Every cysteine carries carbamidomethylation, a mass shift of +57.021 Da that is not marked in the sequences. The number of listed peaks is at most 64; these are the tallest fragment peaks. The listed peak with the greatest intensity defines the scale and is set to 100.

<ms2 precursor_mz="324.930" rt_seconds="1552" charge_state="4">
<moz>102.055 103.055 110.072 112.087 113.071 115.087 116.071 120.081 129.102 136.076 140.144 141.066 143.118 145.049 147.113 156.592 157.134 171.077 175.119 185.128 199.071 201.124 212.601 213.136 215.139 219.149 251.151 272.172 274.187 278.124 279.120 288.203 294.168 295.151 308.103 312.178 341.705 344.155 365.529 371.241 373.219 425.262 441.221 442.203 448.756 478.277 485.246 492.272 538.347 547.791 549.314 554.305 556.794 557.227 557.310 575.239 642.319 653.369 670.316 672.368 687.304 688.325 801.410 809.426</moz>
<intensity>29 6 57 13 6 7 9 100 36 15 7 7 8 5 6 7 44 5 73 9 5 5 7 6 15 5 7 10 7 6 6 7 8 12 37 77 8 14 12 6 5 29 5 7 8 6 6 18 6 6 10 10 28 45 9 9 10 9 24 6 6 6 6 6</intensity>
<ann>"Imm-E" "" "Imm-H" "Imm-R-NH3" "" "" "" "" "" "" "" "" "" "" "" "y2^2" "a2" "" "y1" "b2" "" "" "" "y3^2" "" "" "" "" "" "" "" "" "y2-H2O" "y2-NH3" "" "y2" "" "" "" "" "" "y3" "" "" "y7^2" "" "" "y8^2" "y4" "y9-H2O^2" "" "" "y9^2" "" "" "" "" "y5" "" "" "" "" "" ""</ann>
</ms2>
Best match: AIESSRDLLHR (prob. 99%)
Mods: none
Calculated mass: 1295.6946 Da
Explained intensity: 44%
Backbone bonds with an ion: 8 of 10
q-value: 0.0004
Order not fixed by the main ion series: A1-I2, S5-R6

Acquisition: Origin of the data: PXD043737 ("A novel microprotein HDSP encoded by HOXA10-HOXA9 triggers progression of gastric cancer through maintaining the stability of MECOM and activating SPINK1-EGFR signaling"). Sample source (organism): Homo sapiens. The enzyme used for digestion was trypsin. The fragmentation method was HCD, and the measurements were made on Q Exactive HF.